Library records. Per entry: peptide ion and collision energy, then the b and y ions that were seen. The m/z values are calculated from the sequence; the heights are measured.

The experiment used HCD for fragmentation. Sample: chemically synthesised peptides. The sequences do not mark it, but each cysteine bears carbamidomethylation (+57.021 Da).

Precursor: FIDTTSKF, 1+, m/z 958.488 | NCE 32
376.187: 100% b3
294.181: 87% y2
381.213: 81% y3
583.309: 77% y5
261.160: 76% b2
698.336: 68% y6
477.234: 59% b4
482.261: 58% y4
793.409: 26% b7
811.420: 23% y7
578.282: 17% b5

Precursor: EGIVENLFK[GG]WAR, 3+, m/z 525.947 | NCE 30
432.235: 100% y3
821.442: 78% y5
674.373: 70% y4
411.224: 36% y5^2
638.844: 34% y9^2
246.156: 32% y2
337.690: 30% y4^2
589.309: 28% y8^2
175.119: 23% y1
524.788: 22% y7^2
1048.569: 22% y7
934.526: 20% y6
467.767: 18% y6^2
187.071: 11% b2
1177.611: 7% y8
300.155: 6% b3
642.309: 4% b6
723.896: 3% y11^2
755.393: 3% b7
399.224: 2% b4
695.385: 2% y10^2
902.462: 1% b8

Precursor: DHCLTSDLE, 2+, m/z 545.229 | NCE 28
829.315: 100% b7
148.060: 77% y1
942.399: 26% b8
261.145: 23% y2
526.208: 19% b4
413.124: 16% b3
627.255: 15% b5
314.131: 9% b5^2
253.093: 8% b2
415.161: 6% b7^2
714.288: 6% b6
463.203: 2% y4
471.703: 2% b8^2
376.171: 1% y3
564.251: 1% y5

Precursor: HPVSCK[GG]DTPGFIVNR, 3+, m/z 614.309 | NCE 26
802.457: 100% y7
401.732: 63% y7^2
520.235: 23% b8^2
705.404: 23% y6
852.430: 22% y14^2
1039.463: 19% b8
501.314: 15% y4
235.119: 14% b2
388.230: 13% y3
903.505: 12% y8
648.383: 11% y5
452.256: 10% y8^2
469.711: 10% b7^2
1018.532: 7% y9
597.272: 6% b10^2
670.806: 6% b11^2
938.415: 6% b7
754.370: 5% y12^2
334.187: 4% b3
581.250: 4% b5
727.348: 4% b12^2
803.904: 4% y13^2
823.388: 4% b6
289.162: 3% y2
412.198: 3% b6^2
421.219: 3% b4
568.761: 3% b9^2
175.119: 2% y1
710.854: 2% y11^2

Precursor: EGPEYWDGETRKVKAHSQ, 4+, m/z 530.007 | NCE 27
514.599: 100% y13^3
568.953: 87% y14^3
678.355: 53% y12^2
147.076: 36% y1
620.841: 36% y11^2
414.230: 23% y11^3
452.572: 23% y12^3
644.318: 21% y16^3
771.395: 14% y13^2
611.967: 11% y15^3
234.108: 9% y2
527.809: 9% y9^2
663.326: 6% y17^3
352.209: 5% y9^3
669.368: 5% y6
284.124: 4% b3
592.331: 4% y10^2
852.926: 4% y14^2
187.071: 3% b2
570.299: 3% y5
576.230: 3% b5
371.167: 2% y3
413.167: 2% b4
442.204: 2% y4
335.188: 1% y6^2
917.448: 1% y15^2

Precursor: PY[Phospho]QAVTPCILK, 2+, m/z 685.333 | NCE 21
731.412: 100% y6
639.254: 88% b5
630.364: 54% y5
740.302: 35% b6
341.090: 33% b2
540.185: 27% b4
469.148: 25% b3
1029.576: 25% y9
830.480: 23% y7
901.518: 21% y8
260.197: 17% y2
147.113: 11% y1
1223.553: 9% b10
1110.469: 8% b9
997.385: 5% b8
1272.606: 5% y10

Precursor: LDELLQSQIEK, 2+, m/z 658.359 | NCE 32
358.161: 100% b3
229.118: 75% b2
845.473: 62% y7
604.330: 51% y5
732.389: 44% y6
471.245: 32% b4
276.155: 19% y2
958.557: 19% y8
389.239: 18% y3
147.113: 14% y1
1087.599: 12% y9
1202.626: 11% y10
517.298: 8% y4
584.329: 5% b5
423.240: 2% y7^2
712.388: 2% b6
799.420: 2% b7
927.478: 1% b8

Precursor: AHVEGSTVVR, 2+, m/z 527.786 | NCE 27
846.468: 100% y8
209.103: 99% b2
747.400: 60% y7
308.172: 38% b3
492.267: 38% y9^2
618.357: 24% y6
437.214: 10% b4
175.119: 4% y1
561.336: 3% y5
880.452: 2% b9
474.303: 1% y4
494.236: 1% b5
781.384: 1% b8

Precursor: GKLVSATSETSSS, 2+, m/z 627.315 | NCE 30
193.082: 100% y2
398.276: 55% b4
1061.547: 42% b11
186.124: 41% b2
974.515: 41% b10
873.468: 26% b9
106.050: 24% y1
657.393: 24% b7
280.114: 20% y3
299.208: 15% b3
381.162: 14% y4
556.345: 11% b6
597.236: 10% y6
485.308: 8% b5
487.761: 8% b10^2
744.425: 7% b8

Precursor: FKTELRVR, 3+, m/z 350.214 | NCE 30
387.235: 100% y6^2
451.283: 69% y7^2
272.190: 32% y4^2
175.119: 14% y1
336.711: 5% y5^2
274.187: 3% y2
276.171: 2% b2
543.373: 2% y4
773.463: 2% y6
430.288: 1% y3
672.415: 1% y5

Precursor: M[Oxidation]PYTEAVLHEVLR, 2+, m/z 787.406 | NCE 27
1166.653: 100% y10
766.457: 82% y6
653.373: 73% y5
665.362: 73% y11^2
1065.605: 73% y9
936.562: 64% y8
408.159: 45% b3
865.525: 45% y7
1329.716: 45% y11
245.095: 36% b2
713.888: 36% y12^2
175.119: 27% y1
516.314: 27% y4
387.271: 18% y3
583.830: 18% y10^2
638.249: 18% b5
709.286: 18% b6
808.355: 18% b7
1426.769: 18% y12
288.203: 9% y2
468.785: 9% y8^2
509.206: 9% b4
921.439: 9% b8

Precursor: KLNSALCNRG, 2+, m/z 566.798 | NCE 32
891.410: 100% y8
787.413: 63% b7
1004.494: 53% y9
777.367: 32% y7
619.298: 21% y5
690.335: 19% y6
506.214: 14% y4
242.186: 7% b2
346.183: 4% y3
356.229: 3% b3
443.261: 3% b4
627.382: 2% b6

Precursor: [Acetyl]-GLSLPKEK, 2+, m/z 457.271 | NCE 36
501.303: 100% y4
701.419: 35% y6
213.123: 28% b2
276.155: 19% y2
300.155: 16% b3
614.387: 14% y5
404.250: 10% y3
147.113: 6% y1
251.155: 4% y4^2
351.213: 3% y6^2
407.755: 2% y7^2
307.697: 1% y5^2